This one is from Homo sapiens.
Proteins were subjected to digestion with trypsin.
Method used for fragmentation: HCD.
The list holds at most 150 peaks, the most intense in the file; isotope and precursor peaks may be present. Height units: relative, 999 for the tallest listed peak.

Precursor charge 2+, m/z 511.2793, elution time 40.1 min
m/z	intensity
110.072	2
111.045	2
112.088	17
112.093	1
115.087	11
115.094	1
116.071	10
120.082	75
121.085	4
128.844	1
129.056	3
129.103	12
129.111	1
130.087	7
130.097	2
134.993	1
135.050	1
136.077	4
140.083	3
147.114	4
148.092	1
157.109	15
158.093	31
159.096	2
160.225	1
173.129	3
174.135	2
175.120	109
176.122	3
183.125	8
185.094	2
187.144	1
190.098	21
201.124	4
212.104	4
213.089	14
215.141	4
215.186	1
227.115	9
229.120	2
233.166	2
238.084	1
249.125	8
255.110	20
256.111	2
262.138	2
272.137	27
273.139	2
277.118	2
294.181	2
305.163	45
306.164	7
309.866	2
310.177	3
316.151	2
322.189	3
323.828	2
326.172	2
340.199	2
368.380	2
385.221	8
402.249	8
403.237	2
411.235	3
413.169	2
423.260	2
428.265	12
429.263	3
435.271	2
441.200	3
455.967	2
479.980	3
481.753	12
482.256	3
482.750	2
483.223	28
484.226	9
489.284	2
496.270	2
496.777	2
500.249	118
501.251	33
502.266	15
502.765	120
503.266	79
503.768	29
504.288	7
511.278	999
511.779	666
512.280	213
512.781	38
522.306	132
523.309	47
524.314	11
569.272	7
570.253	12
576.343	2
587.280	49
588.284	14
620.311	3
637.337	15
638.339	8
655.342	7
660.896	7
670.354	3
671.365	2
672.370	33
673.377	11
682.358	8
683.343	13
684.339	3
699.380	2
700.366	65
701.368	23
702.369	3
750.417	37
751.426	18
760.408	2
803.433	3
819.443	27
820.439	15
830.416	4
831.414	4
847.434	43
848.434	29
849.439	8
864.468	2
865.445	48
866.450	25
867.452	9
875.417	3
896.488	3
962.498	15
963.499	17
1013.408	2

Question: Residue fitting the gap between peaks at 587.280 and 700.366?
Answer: Taking the difference yields 113.086, in agreement with leucine or isoleucine (L/I), residue mass 113.084.

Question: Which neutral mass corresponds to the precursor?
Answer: Subtract 1.00728 from the m/z and multiply the result by 2: 1020.544 Da.

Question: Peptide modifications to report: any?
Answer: No, there is none to report.

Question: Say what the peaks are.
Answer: 175.120 y1 +R | 322.189 y2 +F | 435.271 y3 +I | 522.306 y4 +S | 637.337 y5 +D | 750.417 y6 +L | 865.445 y7 +D | 272.137 b2 +RD | 385.221 b3 +L | 500.249 b4 +D | 587.280 b5 +S | 700.366 b6 +I | 847.434 b7 +F | 157.109 y1-H2O | 158.093 y1-NH3 | 305.163 y2-NH3 | 620.311 y5-NH3 | 255.110 b2-NH3 | 483.223 b4-NH3 | 569.272 b5-H2O | 570.253 b5-NH3 | 682.358 b6-H2O | 683.343 b6-NH3 | 830.416 b7-NH3 | 672.370 a6 | 819.443 a7 | 502.765 parent-NH3 2+ | 511.278 parent 2+ | 173.129 internal-SI-CO | 201.124 internal-SI | 229.120 internal-DL | 316.151 internal-LDS | 112.088 immonium R-NH3 | 120.082 immonium F | 121.085 immonium F 13C | 159.096 y1-NH3 13C | 176.122 y1 13C | 256.111 b2-NH3 13C | 273.139 b2 13C | 306.164 y2-NH3 13C | 484.226 b4-NH3 13C | 501.251 b4 13C | 503.266 parent-NH3 2+ 13C | 503.768 parent-NH3 2+ 13C2 | 511.779 parent 2+ 13C | 512.280 parent 2+ 13C2 | 512.781 parent 2+ 13C3 | 523.309 y4 13C | 524.314 y4 13C2 | 588.284 b5 13C | 638.339 y5 13C | 673.377 a6 13C | 701.368 b6 13C | 702.369 b6 13C2 | 751.426 y6 13C | 820.439 a7 13C | 831.414 b7-NH3 13C | 848.434 b7 13C | 849.439 b7 13C2 | 866.450 y7 13C | 867.452 y7 13C2

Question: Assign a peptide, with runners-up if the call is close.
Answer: RDLDSIFR [secure]

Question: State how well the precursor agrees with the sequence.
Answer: Computed m/z 511.2749, giving +8.6 ppm error.

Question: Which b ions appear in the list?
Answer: b2, b3, b4, b5, b6 and b7.

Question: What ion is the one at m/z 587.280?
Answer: The peak at m/z 587.280 comes from b5, that is, the first 5 residues (RDLDS), charge 1+.